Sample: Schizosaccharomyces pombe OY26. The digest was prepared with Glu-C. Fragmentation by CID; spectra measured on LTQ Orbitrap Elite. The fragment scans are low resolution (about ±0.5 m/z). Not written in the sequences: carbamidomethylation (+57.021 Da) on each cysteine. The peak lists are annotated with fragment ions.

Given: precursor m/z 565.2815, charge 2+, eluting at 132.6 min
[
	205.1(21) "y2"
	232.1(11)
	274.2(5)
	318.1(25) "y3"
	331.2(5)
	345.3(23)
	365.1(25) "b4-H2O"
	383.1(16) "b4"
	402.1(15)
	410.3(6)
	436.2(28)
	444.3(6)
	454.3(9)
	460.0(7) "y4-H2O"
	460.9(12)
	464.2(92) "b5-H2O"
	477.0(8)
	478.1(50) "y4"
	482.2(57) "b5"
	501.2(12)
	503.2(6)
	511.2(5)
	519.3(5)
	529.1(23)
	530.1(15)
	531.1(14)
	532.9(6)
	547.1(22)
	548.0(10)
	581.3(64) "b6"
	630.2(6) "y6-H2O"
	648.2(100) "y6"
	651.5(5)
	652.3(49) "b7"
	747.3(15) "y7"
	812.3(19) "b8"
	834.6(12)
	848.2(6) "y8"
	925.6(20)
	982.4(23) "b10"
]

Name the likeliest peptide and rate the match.
#1 [-17.0265]-QGLTVVACIGE (99%)